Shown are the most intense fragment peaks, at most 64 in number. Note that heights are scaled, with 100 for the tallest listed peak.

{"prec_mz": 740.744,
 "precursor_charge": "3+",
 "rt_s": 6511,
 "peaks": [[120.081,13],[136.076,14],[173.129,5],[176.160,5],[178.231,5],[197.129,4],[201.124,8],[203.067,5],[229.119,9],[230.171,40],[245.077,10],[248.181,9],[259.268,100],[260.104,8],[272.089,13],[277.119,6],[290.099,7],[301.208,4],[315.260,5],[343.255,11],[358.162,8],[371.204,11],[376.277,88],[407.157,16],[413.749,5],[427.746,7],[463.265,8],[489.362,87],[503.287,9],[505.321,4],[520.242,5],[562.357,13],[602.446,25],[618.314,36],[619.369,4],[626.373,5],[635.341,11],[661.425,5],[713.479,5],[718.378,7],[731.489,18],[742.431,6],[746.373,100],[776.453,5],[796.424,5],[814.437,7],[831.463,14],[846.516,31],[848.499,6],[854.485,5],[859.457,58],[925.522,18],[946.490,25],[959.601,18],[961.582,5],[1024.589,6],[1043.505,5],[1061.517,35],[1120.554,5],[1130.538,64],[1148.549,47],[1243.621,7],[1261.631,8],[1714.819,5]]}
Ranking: {"[TMT6plex]-IC[Carbamidomethyl]DQISDSILDEILK[TMT6plex]": 0.99}
Calculated mass: 2219.2125 Da; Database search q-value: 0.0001; Protein's organism: Bacillus subtilis
Ions assigned: 376.277 [y1]; 489.362 [y2]; 602.446 [y3]; 731.489 [y4]; 846.516 [y5]; 959.601 [y6]; 343.255 [b1]; 503.287 [b2]; 618.314 [b3]; 746.373 [b4]; 859.457 [b5]; 946.490 [b6]; 1061.517 [b7]; 1148.549 [b8]; 1261.631 [b9]; 713.479 [y4-H2O]; 1043.505 [b7-H2O]; 1130.538 [b8-H2O]; 1243.621 [b9-H2O]; 315.260 [a1]; 718.378 [a4]; 831.463 [a5]; 1120.554 [a8]; 173.129 [int(IS-CO)]; 201.124 [int(IS)]; 203.067 [int(SD)]; 229.119 [int(LD)]; 245.077 [int(DE)]; 272.089 [int(SDS-H2O)]; 290.099 [int(SDS)]; 358.162 [int(LDE)]; 230.171 [tag ion]

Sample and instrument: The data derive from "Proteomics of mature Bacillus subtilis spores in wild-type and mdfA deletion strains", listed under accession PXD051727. organism=Bacillus subtilis PY79. Conditions of this sample: strain: PY79; material: mature spores; extract: high pH reversed-phase peptide fraction; fraction: 4. Digest: trypsin. Acquisition instrument: Orbitrap Fusion.